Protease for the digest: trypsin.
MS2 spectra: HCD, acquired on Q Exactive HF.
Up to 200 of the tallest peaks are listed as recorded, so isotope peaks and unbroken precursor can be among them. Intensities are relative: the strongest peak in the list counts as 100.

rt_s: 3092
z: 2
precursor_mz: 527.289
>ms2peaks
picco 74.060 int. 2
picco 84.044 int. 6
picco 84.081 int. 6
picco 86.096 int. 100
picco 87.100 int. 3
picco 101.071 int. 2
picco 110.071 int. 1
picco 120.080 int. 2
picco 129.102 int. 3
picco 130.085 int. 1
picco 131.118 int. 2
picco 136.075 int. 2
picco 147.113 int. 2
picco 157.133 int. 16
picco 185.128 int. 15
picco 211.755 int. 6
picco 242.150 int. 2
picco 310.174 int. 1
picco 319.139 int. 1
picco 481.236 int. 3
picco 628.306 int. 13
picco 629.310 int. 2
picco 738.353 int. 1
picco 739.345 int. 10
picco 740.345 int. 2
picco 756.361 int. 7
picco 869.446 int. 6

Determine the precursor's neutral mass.
1052.563 Da, which is the difference m/z − 1.00728 multiplied by 2.

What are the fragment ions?
y1 +K: 147.113
y2 +Y: 310.174
y4 +GN: 481.236
y5 +F: 628.306
y6 +Q: 756.361
y7 +I: 869.446
b2 +LA: 185.128
y1-H2O: 129.102
y1-NH3: 130.085
y6-NH3: 739.345
a2: 157.133
internal IQ: 242.150
internal FGN: 319.139
immonium Q-NH3: 84.044
immonium K-NH3: 84.081
immonium L/I: 86.096
immonium Q: 101.071
immonium F: 120.080
immonium Y: 136.075
immonium L/I isotope: 87.100
y5 isotope: 629.310
y6-NH3 isotope: 740.345

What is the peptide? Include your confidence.
LAIQFGNYK
Assignment confidence: firm, 99%
Alternative assignments: none found

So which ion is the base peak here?
Peak m/z 86.096 -> immonium L/I: the immonium ion of leucine or isoleucine.

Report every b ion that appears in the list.
b2.